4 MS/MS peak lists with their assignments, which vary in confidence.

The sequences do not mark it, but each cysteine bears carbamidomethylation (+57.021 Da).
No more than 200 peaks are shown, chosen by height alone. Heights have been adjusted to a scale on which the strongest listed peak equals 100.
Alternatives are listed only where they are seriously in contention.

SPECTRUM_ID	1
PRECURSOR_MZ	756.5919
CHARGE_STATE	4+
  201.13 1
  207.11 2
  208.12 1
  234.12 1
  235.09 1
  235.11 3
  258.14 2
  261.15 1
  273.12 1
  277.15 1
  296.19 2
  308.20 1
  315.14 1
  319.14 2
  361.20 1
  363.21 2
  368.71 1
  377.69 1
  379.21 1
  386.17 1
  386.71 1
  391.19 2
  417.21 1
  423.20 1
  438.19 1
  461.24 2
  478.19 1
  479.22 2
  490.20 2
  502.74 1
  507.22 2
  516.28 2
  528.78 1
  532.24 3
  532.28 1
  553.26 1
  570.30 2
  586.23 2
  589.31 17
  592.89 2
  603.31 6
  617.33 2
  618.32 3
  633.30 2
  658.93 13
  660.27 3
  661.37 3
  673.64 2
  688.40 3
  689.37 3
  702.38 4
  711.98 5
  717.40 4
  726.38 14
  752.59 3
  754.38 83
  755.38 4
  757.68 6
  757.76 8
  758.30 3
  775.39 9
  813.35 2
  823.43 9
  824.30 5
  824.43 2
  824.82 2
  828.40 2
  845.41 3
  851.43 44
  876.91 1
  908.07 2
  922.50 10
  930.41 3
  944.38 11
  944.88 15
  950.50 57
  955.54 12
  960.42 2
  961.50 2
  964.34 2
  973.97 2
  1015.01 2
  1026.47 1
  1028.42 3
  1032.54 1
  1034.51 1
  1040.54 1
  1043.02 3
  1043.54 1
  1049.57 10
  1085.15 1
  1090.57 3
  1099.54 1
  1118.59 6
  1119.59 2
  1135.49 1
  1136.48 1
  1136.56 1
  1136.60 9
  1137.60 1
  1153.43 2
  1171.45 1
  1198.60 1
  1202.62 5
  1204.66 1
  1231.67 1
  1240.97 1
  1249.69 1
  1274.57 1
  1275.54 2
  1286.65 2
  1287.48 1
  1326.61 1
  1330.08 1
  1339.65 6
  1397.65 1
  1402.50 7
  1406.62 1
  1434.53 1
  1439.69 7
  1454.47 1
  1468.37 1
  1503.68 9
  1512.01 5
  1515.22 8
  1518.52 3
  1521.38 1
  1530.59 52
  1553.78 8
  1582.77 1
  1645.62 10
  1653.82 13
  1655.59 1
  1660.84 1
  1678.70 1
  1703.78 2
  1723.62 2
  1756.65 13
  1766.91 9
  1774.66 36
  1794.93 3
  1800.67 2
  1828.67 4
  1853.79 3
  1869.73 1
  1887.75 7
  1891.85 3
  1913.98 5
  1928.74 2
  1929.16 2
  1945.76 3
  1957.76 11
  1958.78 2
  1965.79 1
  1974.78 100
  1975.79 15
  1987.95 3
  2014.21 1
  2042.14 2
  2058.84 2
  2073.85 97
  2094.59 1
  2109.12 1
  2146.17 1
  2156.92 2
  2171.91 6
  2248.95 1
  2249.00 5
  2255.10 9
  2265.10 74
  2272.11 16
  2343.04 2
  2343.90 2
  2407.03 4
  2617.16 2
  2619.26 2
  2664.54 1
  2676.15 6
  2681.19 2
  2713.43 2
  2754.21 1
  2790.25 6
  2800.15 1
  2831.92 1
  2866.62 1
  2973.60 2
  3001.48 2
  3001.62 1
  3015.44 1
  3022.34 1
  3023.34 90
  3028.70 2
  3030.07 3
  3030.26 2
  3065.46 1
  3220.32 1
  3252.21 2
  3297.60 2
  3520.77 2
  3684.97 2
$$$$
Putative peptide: SFIKDYPVVSIEDPFDQDDWGAWQK + a calcium ion in place of two protons (+37.947 Da) (site open) (prob. 0.90)
Assignments: 532.28 = y4; 589.31 = y5; 775.39 = y6; 1171.45 = y9; 586.23 = y9^2; 1530.59 = y12; 1645.62 = y13; 1774.66 = y14; 1887.75 = y15; 944.38 = y15^2; 1974.78 = y16; 2073.85 = y17; 1135.49 = y19^2; 2676.15 = y22; 930.41 = y23^3; 235.11 = b2; 754.38 = b6; 377.69 = b6^2; 851.43 = b7; 950.50 = b8; 1049.57 = b9; 1136.60 = b10; 2248.95 = b19; 258.14 = y2-NH3; 1153.43 = y9-H2O; 1756.65 = y14-H2O; 1869.73 = y15-H2O; 1957.76 = y16-NH3; 1028.42 = y17-H2O^2; 1330.08 = y22-NH3^2; 417.21 = b7-H2O^2; 1032.54 = b9-NH3; 516.28 = b9-H2O^2; 1118.59 = b10-H2O; 1231.67 = b11-H2O; 207.11 = a2; 726.38 = a6; 823.43 = a7; 922.50 = a8; 3023.34 = precursor; 296.19 = int. PVV; 755.38 = b6+i; 824.43 = a7+i; 944.88 = y15^2+i; 1119.59 = b10-H2O+i; 1137.60 = b10+i; 1975.79 = y16+i

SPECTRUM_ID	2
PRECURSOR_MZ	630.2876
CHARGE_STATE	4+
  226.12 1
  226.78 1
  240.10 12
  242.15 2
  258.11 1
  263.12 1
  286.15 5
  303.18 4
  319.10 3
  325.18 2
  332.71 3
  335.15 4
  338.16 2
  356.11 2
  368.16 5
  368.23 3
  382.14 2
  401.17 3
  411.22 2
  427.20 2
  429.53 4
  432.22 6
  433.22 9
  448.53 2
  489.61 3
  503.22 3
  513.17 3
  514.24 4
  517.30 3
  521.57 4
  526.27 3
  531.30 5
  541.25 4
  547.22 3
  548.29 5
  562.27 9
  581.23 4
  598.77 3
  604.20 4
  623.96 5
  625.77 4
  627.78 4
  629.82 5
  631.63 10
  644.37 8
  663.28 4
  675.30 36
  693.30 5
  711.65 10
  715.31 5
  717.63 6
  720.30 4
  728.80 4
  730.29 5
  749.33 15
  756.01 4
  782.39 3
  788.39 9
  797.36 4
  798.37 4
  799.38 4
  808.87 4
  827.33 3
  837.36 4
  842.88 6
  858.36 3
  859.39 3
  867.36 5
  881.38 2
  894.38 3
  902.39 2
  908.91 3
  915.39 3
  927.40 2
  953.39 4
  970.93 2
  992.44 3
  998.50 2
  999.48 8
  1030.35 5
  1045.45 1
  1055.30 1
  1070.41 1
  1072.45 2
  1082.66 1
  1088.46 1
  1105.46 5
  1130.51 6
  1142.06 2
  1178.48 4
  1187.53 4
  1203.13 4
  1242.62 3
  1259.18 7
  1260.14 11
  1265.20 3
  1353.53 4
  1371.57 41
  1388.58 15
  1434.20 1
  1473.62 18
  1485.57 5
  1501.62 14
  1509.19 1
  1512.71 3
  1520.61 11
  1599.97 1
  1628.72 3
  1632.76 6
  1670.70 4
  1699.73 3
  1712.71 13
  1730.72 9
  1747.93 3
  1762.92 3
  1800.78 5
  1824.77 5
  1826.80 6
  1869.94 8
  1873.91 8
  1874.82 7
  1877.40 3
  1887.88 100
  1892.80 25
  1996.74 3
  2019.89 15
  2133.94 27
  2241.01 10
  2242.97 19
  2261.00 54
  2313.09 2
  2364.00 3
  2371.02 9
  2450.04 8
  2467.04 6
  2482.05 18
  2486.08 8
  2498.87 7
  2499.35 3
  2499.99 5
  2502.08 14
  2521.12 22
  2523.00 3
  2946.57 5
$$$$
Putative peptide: EQQNAFYEILNMPNLNEEQR + a potassium ion in place of a proton (+37.956 Da) (site open) (prob. 0.40)
Assignments: 303.18 = y2; 432.22 = y3; 675.30 = y5; 338.16 = y5^2; 788.39 = y6; 999.48 = y8; 1130.51 = y9; 1800.78 = y14; 2261.00 = y18; 258.11 = b2; 881.38 = b7; 1388.58 = b11; 1730.72 = b14; 286.15 = y2-NH3; 2242.97 = y18-H2O; 2371.02 = y19-H2O; 240.10 = b2-H2O; 368.16 = b3-H2O; 1371.57 = b11-NH3; 1501.62 = b12-H2O; 1712.71 = b14-H2O; 1826.80 = b15-NH3; 625.77 = precursor-H2O^4

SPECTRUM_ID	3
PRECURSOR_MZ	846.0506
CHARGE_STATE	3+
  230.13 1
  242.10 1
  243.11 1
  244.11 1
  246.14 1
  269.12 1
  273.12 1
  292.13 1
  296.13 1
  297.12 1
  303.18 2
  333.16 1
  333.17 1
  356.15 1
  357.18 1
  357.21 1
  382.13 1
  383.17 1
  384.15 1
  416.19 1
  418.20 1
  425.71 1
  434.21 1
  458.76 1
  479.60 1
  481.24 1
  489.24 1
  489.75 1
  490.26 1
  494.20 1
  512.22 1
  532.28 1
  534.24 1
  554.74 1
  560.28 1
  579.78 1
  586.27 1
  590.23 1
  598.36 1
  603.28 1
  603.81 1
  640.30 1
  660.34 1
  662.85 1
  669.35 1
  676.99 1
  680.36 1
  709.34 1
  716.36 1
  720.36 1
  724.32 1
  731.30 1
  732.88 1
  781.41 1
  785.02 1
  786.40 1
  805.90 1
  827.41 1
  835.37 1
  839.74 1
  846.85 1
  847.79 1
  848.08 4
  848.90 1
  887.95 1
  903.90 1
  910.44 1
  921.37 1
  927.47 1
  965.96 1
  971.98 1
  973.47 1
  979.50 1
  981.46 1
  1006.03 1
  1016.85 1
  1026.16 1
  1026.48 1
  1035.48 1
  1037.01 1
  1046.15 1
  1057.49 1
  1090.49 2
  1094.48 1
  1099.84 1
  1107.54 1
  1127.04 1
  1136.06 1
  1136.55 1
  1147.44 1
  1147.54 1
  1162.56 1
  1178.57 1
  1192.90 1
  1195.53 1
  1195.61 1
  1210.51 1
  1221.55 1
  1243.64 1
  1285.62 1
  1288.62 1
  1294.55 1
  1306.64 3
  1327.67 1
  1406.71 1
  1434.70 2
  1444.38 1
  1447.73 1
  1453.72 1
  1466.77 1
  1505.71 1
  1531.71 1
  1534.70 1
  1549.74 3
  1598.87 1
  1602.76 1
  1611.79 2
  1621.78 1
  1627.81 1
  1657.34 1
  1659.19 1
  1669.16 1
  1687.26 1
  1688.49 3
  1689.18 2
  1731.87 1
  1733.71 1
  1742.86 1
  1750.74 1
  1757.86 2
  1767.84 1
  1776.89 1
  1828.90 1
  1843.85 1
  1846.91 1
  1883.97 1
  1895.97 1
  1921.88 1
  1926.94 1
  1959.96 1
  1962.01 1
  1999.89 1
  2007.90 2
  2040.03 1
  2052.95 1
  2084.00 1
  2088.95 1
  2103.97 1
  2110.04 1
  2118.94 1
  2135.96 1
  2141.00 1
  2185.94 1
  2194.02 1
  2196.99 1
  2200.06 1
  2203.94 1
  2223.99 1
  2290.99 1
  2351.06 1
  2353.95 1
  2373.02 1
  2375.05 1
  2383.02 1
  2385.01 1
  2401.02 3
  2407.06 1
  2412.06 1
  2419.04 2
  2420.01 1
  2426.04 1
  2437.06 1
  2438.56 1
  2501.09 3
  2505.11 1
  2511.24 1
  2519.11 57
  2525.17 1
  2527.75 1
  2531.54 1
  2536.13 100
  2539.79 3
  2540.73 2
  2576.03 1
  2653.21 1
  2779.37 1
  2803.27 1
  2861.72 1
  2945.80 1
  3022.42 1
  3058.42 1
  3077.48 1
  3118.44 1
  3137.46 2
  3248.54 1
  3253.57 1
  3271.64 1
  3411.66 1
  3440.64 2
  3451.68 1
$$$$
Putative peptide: QGGASQSDKTPEELFHPLGADSQV + a potassium ion in place of a proton (+37.956 Da) (site open) (prob. 0.40)
Assignments: 246.14 = y2; 333.17 = y3; 786.40 = y8; 2007.90 = y18; 2135.96 = y19; 1147.54 = y21^2; 2351.06 = y22; 243.11 = b3; 731.30 = b8; 1057.49 = b11; 1750.74 = b16; 2088.95 = b20; 2203.94 = b21; 2290.99 = b22; 2419.04 = b23; 2118.94 = y19-NH3; 1195.53 = y23-H2O^2; 296.13 = b4-H2O; 297.12 = b4-NH3; 383.17 = b5-H2O; 384.15 = b5-NH3; 1733.71 = b16-NH3; 1999.89 = b19-H2O; 2185.94 = b21-H2O; 2401.02 = b23-H2O; 2536.13 = precursor; 244.11 = b3+i

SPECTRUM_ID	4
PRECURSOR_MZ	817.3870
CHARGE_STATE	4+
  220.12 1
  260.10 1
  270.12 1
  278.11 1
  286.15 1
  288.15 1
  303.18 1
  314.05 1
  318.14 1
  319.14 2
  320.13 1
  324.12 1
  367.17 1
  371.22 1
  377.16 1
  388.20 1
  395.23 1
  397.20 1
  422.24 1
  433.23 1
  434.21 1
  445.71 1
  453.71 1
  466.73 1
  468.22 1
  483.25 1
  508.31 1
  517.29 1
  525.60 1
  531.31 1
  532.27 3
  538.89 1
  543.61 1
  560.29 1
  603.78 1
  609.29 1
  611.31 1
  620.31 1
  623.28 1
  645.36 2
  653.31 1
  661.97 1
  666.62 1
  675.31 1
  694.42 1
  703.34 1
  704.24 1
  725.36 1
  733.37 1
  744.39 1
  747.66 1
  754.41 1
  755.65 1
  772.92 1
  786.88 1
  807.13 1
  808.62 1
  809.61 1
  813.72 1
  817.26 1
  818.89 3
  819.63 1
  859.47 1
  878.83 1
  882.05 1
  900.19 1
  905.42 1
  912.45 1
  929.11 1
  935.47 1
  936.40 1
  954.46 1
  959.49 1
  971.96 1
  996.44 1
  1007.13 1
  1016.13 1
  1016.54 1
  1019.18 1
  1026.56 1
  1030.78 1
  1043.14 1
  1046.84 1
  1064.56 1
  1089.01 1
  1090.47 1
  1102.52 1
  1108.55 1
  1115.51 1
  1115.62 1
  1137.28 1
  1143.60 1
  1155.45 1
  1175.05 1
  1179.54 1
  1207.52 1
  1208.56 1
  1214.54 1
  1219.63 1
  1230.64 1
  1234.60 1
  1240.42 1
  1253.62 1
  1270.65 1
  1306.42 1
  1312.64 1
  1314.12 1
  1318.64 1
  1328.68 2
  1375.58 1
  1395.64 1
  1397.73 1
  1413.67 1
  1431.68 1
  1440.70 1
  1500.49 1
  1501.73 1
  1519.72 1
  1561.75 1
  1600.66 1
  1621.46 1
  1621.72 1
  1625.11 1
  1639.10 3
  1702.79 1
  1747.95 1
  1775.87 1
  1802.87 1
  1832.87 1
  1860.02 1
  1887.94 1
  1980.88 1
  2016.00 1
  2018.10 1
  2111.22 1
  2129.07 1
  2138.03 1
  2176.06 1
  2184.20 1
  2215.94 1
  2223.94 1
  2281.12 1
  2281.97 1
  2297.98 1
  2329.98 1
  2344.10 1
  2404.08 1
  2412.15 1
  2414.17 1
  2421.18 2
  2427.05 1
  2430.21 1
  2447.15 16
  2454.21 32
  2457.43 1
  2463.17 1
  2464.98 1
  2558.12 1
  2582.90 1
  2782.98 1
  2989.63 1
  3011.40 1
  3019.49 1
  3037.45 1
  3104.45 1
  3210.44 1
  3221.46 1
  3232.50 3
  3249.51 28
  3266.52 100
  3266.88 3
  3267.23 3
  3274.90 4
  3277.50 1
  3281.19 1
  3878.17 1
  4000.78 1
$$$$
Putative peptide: QQTQHAVEGDCDIHVLKQDGQFSVLFTK with a calcium ion in place of two protons (+37.947 Da); the site is not settled (prob. 0.40)
Assignments: 395.23 = y3; 508.31 = y4; 694.42 = y6; 1026.56 = y9; 1397.73 = y12; 1860.02 = y16; 1046.84 = y27^3; 623.28 = b5; 397.20 = b7^2; 704.24 = b12^2; 747.66 = b19^3; 2297.98 = b20; 1007.13 = b26^3; 1314.12 = y23-NH3^2; 468.22 = b4-H2O; 388.20 = b7-H2O^2; 1980.88 = b17-NH3; 2223.94 = b19-NH3; 3266.52 = precursor

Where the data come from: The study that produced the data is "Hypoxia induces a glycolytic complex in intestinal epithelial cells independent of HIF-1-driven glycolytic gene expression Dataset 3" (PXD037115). The sample was prepared from Homo sapiens. Digestion enzyme: trypsin. The instrument was Q Exactive. Fragments with a clear isotope pattern were recalculated as singly charged ions.